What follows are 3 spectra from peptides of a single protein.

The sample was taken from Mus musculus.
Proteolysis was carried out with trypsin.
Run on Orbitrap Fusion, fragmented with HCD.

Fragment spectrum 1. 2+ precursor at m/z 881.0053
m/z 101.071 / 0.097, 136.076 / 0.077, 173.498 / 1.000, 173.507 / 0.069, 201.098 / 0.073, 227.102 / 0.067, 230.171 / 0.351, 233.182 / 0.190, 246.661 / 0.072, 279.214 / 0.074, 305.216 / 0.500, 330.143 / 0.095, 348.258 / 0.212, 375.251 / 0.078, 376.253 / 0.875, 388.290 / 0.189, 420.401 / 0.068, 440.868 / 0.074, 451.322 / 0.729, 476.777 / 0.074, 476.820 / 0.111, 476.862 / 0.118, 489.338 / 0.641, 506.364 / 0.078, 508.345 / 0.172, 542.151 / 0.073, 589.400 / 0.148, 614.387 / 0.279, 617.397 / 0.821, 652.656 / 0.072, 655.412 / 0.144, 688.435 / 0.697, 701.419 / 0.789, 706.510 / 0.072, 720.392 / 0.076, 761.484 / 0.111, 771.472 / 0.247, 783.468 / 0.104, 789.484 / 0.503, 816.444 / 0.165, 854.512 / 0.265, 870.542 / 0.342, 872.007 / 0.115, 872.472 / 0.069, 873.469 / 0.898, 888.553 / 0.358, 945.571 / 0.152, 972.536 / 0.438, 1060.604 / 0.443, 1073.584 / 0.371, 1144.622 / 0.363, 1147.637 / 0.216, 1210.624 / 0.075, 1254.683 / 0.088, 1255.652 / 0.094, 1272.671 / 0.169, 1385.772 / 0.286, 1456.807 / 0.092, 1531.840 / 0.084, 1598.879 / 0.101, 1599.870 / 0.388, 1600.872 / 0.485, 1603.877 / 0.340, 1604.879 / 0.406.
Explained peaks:
451.32  y1 +K(tmtpro)
614.39  y2 +Y
701.42  y3 +S
816.44  y4 +N(deam)
873.47  y5 +G
972.54  y6 +V
1073.58  y7 +T
1144.62  y8 +A
1272.67  y9 +Q
1385.77  y10 +L
376.25  b1 +(tmtpro)-A
489.34  b2 +L
617.40  b3 +Q
688.44  b4 +A
789.48  b5 +T
888.55  b6 +V
945.57  b7 +G
1060.60  b8 +N(deam)
1147.64  b9 +S
1254.68  y9-H2O
1255.65  y9-NH3
771.47  b5-H2O
870.54  b6-H2O
348.26  a1
589.40  a3
761.48  a5
872.01  p-H2O²⁺
101.07  imm(Q)
136.08  imm(Y)
305.22  tag ion
Peptide call: (tmtpro)-ALQATVGN(deam)SYK(tmtpro), probability 99%

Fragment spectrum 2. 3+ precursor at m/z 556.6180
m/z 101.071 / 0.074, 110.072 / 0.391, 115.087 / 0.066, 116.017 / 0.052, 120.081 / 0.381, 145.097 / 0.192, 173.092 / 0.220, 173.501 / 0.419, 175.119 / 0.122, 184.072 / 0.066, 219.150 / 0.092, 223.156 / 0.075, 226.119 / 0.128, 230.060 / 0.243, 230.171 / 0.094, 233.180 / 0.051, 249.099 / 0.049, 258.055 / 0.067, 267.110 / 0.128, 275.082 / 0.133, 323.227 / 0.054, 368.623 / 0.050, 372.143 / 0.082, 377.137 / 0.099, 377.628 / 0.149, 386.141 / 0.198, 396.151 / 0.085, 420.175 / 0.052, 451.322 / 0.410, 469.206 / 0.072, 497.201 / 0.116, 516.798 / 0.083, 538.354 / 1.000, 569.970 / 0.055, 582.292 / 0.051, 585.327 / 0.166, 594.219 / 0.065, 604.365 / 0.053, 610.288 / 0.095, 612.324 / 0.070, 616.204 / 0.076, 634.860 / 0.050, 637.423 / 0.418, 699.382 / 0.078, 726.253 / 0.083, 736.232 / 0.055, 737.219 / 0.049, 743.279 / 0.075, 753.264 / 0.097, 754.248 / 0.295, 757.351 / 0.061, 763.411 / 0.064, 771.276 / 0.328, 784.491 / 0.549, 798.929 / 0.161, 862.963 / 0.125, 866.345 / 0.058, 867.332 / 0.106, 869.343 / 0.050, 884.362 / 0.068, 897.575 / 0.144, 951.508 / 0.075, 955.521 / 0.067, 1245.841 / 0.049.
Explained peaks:
451.32  y1 +K(tmtpro)
538.35  y2 +S
637.42  y3 +V
784.49  y4 +F
897.58  y5 +I
275.08  b2 +C(cam)N
771.28  b6
386.14  b6²⁺
884.36  b7 +I
258.06  b2-NH3
616.20  b5-H2O
753.26  b6-H2O
754.25  b6-NH3
377.14  b6-H2O²⁺
377.63  b6-NH3²⁺
866.35  b7-H2O
867.33  b7-NH3
743.28  a6
249.10  int(EH-H2O)
267.11  int(EH)
396.15  int(EEH)
497.20  int(TEEH)
110.07  imm(H)
120.08  imm(F)
Peptide call: C(cam)NTEEHIFVSK(tmtpro), probability 99%

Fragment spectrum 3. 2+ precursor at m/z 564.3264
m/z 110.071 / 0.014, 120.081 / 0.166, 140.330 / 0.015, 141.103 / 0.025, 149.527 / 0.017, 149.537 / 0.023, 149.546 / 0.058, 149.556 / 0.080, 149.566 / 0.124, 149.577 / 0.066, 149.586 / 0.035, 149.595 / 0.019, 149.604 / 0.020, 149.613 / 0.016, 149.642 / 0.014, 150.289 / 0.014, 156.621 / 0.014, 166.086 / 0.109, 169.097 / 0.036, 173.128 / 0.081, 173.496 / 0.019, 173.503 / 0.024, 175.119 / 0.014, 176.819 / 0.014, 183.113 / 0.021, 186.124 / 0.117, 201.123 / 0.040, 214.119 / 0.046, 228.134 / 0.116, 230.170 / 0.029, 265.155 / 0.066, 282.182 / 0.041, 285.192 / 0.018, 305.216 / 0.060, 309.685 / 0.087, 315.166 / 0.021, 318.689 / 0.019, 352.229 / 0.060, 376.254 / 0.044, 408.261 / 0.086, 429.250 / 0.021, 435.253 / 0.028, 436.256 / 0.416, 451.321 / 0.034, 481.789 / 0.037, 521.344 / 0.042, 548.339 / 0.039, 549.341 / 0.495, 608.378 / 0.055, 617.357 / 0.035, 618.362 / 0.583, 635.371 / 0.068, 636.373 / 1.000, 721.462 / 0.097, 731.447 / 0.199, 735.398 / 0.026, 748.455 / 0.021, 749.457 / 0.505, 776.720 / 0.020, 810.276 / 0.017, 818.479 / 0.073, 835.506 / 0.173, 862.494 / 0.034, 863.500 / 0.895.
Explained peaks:
166.09  y1 +F
265.16  y2 +V
436.26  b1 +(tmtpro)-M
549.34  b2 +L
636.37  b3 +S
749.46  b4 +L
863.50  b5 +N
618.36  b3-H2O
731.45  b4-H2O
408.26  a1
521.34  a2
608.38  a3
721.46  a4
835.51  a5
173.13  int(LS-CO)
183.11  int(LS-H2O)
186.12  int(NV-CO)
201.12  int(LS)
214.12  int(NV)
228.13  int(LN)
315.17  int(SLN)
120.08  imm(F)
305.22  tag ion
Peptide call: (tmtpro)-MLSLNVF, probability 98%

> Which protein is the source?
Lysosome-associated membrane glycoprotein 1 (Lamp1, P11438).

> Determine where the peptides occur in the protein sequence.
ALQATVGNSYK (316-326), CNTEEHIFVSK (327-337), MLSLNVF (338-344).

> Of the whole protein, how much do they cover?
29 of 406 residues (7%).